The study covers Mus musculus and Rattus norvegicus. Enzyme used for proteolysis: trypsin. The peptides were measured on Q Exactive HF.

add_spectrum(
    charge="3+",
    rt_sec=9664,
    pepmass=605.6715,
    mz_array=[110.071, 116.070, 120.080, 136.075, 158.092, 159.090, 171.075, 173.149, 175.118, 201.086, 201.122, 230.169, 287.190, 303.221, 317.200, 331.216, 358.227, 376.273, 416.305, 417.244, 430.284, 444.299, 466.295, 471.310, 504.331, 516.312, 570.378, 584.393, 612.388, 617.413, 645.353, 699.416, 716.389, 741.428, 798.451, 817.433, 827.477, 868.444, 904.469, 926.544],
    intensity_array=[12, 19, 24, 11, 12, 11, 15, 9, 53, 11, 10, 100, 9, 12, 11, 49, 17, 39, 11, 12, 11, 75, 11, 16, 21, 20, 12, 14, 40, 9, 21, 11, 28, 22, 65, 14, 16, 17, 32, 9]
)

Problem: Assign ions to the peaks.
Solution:
* 158.092 = y1-NH3
* 175.118 = y1
* 201.086 = int. AQ(deam)
* 201.122 = int. LS
* 230.169 = intact tag
* 303.221 = a1
* 331.216 = b1
* 416.305 = a2
* 417.244 = y3
* 444.299 = b2
* 516.312 = y4
* 584.393 = a4
* 612.388 = b4
* 645.353 = y5
* 716.389 = y6
* 741.428 = b5
* 798.451 = b6
* 817.433 = y7
* 904.469 = y8

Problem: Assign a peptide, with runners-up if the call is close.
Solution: (tmt)-TLPAQ(deam)GLSTAEVLER [firm]